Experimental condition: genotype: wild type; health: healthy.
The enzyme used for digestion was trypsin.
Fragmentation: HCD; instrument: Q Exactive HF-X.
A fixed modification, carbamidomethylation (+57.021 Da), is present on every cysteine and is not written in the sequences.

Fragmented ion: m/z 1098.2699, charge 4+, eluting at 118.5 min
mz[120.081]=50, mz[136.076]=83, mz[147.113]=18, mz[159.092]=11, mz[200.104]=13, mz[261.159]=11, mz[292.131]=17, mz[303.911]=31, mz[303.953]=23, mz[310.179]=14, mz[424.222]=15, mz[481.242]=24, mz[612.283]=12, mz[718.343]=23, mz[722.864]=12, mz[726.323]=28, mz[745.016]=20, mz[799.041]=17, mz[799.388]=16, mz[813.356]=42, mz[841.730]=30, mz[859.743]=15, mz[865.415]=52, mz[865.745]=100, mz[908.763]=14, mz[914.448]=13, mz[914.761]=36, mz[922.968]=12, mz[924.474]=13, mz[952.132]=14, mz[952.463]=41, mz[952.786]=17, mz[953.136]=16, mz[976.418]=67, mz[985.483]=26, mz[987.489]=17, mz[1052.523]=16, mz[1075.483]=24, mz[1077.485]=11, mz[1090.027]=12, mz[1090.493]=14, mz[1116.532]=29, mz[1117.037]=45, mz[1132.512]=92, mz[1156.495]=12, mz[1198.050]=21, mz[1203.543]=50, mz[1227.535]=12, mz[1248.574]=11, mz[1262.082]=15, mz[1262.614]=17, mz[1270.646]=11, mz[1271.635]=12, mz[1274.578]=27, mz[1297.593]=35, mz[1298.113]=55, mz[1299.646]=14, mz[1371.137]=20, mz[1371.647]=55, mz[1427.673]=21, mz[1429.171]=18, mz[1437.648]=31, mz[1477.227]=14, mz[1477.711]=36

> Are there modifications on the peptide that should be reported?
No modifications to list.

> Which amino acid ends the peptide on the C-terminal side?
K, that is, lysine.

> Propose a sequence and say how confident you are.
AQDPDQLRQHALAEGLTEEEYQAFLVYAAGVYSNMGNYK
ID confidence: almost certain, 99%

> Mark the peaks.
b23+++ iso1 865.75
y10 1132.51
immonium Y 136.08
y8 976.42
y24-H2O++ 1371.65
b23+++ 865.42
immonium F 120.08
y11 1203.54
b20++ iso1 1117.04
y7 813.36
b25+++ iso1 952.46
b23++ 1297.59
y13 1437.65
b22+++ 841.73
b20++ 1116.53
y6 726.32
y12 1274.58
y4 481.24
y9 1075.48
b25++ 1427.67
b21++ 1198.05
b24++ 1371.14
y1 147.11
internal YQ 292.13
b18++ 987.49
b21+++ 799.04
b9 1052.52
b22++ 1262.08
y3 424.22
b26++ 1477.23
y2 310.18
b25+++ 952.13
b24+++ 914.45
b2 200.10
y5 612.28
b17++ 922.97
b13++ 722.86
internal FL 261.16